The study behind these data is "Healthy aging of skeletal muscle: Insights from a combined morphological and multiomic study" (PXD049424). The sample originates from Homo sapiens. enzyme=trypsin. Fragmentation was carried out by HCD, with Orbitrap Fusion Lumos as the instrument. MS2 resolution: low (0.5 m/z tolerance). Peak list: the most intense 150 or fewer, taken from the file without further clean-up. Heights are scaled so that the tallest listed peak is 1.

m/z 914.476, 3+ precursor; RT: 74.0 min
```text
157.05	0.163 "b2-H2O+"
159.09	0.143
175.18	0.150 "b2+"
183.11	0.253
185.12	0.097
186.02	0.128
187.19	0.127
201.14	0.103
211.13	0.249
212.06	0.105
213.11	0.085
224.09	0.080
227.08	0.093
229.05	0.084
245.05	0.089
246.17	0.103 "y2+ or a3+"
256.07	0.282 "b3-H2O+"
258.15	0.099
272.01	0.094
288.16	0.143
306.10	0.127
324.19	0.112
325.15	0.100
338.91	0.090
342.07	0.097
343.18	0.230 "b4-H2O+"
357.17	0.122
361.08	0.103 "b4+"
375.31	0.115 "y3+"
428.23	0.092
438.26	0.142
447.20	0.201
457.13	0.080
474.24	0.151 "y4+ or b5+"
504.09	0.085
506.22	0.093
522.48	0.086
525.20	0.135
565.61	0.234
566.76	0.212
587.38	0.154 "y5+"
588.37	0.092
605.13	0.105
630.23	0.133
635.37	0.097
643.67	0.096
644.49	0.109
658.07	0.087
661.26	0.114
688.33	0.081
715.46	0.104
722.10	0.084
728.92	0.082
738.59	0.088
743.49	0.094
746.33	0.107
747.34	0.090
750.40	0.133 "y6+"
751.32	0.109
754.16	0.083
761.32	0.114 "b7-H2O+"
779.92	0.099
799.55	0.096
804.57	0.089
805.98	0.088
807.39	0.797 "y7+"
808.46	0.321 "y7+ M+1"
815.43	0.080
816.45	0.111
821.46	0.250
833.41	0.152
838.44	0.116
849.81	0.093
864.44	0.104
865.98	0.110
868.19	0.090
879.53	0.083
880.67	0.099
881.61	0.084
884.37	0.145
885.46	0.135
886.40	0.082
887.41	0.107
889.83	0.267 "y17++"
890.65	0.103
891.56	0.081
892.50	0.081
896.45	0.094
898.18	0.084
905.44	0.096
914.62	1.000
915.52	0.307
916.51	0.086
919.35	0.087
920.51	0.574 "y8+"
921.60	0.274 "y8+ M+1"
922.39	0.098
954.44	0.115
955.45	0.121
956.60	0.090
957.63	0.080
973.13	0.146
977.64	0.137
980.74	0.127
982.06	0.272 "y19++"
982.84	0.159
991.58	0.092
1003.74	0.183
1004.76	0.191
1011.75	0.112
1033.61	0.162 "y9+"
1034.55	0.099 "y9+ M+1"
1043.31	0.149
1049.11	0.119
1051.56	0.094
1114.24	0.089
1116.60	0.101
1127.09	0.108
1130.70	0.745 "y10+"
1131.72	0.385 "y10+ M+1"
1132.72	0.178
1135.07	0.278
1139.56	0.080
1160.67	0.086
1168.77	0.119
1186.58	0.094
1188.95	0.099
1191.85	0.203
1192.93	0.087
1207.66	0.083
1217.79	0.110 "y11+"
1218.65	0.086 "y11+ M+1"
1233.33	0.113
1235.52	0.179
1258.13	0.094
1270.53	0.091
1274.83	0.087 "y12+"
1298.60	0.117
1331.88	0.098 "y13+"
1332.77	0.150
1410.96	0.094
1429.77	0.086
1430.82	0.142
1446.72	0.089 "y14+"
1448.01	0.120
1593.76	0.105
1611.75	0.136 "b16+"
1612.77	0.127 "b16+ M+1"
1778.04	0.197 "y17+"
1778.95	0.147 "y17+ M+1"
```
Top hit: SSVSLSW[Dioxidation]GKPAYDGGSPIIGYLVEVK
Confidence: 85%
Theoretical neutral mass: 2740.3960 Da | Intensity explained: 31% | Cleavages seen: 15 of 25 | Source protein: Titin (TTN, Q8WZ42) | Neutral mass: 2740.406 Da | Order not fixed by the main ion series: V3-S4, L5-W7, G8-K9, P10-Y12, L22-V23, E24-K26